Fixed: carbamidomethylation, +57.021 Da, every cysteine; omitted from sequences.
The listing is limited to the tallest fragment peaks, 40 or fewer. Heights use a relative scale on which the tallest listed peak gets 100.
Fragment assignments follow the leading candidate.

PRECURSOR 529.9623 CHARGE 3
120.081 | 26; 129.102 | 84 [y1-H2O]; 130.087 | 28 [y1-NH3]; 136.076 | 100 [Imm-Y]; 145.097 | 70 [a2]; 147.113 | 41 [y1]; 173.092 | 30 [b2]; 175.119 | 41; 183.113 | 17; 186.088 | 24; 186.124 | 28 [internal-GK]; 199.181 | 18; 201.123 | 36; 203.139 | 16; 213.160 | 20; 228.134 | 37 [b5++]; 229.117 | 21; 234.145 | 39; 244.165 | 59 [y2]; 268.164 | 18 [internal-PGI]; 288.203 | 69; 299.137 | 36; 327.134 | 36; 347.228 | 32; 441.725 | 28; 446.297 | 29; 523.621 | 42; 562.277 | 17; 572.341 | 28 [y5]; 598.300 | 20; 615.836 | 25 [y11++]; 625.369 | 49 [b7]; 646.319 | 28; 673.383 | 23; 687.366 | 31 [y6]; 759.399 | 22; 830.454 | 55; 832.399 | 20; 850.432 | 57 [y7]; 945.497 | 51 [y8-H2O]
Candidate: TAGKPGIIYDSQLPK
Assignment confidence: secure
Error: -1.1 ppm | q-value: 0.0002 | Protein match: Titin (PSYICH_LOCUS13344, A0A9P0D1M7) | Neutral mass: 1586.865 Da | Order not shown by the fragments: T1-A2, G3-K4, G6-I7, S11-L13

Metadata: The sample comes from Psylliodes chrysocephalus. Sample details: material: whole body, adult females (pool of 4). The digest was prepared with trypsin. Spectra were recorded on Q Exactive using HCD fragmentation.